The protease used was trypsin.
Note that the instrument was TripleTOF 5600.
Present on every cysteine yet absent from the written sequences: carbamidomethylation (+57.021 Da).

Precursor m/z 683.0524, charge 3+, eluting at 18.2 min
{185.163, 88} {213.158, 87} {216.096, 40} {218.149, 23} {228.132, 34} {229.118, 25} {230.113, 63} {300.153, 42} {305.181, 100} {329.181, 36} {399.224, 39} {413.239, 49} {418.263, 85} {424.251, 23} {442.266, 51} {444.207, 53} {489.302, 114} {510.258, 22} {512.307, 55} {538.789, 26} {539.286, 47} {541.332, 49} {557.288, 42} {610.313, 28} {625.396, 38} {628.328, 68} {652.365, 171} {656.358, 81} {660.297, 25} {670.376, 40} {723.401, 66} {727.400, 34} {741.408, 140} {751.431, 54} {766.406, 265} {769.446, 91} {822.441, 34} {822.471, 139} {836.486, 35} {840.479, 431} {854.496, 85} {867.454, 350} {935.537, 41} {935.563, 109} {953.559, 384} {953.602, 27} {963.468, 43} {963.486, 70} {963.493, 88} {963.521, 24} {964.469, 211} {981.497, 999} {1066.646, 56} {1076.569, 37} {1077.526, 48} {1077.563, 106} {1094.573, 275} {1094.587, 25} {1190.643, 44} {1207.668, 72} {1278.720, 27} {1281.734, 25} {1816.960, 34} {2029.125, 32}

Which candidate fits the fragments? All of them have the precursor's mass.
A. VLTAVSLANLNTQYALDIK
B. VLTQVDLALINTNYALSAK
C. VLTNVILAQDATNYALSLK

Answer: B

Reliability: 0.99
Annotated peaks:
- 218.149: y2
- 305.181: y3
- 418.263: y4
- 489.302: y5
- 652.365: y6
- 766.406: y7
- 867.454: y8
- 981.497: y9
- 1094.587: y10
- 1207.668: y11
- 213.158: b2
- 442.266: b4
- 541.332: b5
- 656.358: b6
- 769.446: b7
- 840.479: b8
- 953.559: b9
- 1066.646: b10
- 1281.734: b12
- 963.493: y9-H2O
- 964.469: y9-NH3
- 1076.569: y10-H2O
- 1077.563: y10-NH3
- 538.789: y10-H2O^2
- 539.286: y10-NH3^2
- 1190.643: y11-NH3
- 1816.960: y17-H2O
- 424.251: b4-H2O
- 751.431: b7-H2O
- 822.471: b8-H2O
- 935.563: b9-H2O
- 185.163: a2
- 216.096: internal NT
- 228.132: internal QV
- 229.118: internal DL
- 230.113: internal TQ
- 300.153: internal DLA
- 329.181: internal TQV
- 399.224: internal VDLA
- 413.239: internal DLAL
- 444.207: internal TQVD